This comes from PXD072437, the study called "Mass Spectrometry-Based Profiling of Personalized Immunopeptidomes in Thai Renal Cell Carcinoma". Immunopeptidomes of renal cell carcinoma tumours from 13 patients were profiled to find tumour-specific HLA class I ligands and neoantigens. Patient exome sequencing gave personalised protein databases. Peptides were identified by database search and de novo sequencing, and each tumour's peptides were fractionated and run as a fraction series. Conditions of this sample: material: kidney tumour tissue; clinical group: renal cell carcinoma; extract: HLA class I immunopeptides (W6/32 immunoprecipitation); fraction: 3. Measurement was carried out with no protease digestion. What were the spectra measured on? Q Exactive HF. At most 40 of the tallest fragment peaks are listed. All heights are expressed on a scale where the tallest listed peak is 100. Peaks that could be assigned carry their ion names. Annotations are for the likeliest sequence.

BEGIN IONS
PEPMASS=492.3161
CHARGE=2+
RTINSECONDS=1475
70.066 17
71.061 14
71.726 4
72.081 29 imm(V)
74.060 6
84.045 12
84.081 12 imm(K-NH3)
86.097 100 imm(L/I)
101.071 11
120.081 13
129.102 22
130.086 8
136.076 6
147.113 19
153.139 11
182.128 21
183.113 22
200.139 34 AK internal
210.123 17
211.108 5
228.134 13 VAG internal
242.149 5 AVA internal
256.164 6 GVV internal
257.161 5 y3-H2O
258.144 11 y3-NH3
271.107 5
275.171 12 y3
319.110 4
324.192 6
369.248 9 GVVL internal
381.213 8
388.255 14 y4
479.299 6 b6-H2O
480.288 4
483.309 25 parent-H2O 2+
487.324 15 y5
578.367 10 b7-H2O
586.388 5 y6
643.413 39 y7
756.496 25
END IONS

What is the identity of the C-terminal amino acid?
Residue: glycine (G).

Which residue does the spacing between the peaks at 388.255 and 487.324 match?
Taking the difference yields 99.069, in agreement with valine (V), residue mass 99.068.

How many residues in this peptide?
The peptide has 11 residues.

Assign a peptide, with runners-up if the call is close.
{"VAVAGVVLAKG": "95%"}

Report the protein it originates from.
Sodium-dependent organic anion transporter (SLC10A6, Q3KNW5), residues 208 to 218.

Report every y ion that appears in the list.
y3, y4, y5, y6 and y7.

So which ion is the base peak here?
It is imm(L/I) at m/z 86.097: the immonium ion of leucine or isoleucine.